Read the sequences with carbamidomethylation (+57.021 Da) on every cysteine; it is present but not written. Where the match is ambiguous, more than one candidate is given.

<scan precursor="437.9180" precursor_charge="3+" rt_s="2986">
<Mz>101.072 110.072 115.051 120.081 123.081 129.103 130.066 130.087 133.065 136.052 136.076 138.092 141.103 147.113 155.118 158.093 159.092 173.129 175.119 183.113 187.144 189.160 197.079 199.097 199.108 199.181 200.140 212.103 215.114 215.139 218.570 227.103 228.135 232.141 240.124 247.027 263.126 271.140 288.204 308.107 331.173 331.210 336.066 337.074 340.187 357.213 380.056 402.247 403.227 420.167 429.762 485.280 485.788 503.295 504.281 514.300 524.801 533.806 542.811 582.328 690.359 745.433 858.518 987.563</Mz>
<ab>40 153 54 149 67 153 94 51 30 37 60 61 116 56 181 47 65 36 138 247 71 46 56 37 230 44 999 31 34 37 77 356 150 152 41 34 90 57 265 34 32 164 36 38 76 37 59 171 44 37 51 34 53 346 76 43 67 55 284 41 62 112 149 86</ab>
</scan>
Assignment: NLPELK(gg)TAVGR
How sure: 99%
Runners-up: none
Monoisotopic mass: 1310.7306 Da
Precursor error: +1.2 ppm
Intensity explained: 54%
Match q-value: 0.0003
Organism: Homo sapiens
Neutral mass: 1310.732 Da
Order not fixed by the main ion series: N1-L2
Peaks accounted for: 158.09 (y1-NH3) | 175.12 (y1) | 199.11 (internal PE-CO) | 200.14 (a2) | 215.11 (y2-NH3) | 227.10 (internal PE) | 228.14 (b2) | 232.14 (y2) | 331.21 (y3) | 340.19 (internal LPE) | 402.25 (y4) | 429.76 (y7(2+)) | 485.28 (y5-H2O) | 503.30 (y5) | 514.30 (internal K(gg)TAV) | 533.81 (y9-H2O(2+)) | 542.81 (y9(2+)) | 582.33 (internal PELK(gg)) | 745.43 (y6) | 858.52 (y7) | 987.56 (y8)

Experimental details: The biological source of the sample is Homo sapiens. Sample conditions: strain: U2OS; material: cells; treatment: MG132 (proteasome inhibitor); dose: 10 µM; time: 4 h; medium: DMEM with 10% fetal bovine serum; extract: diGly (K-ε-GG) antibody enrichment; fraction: pool P2. Cleavage enzyme: trypsin. Acquired on Q Exactive with HCD.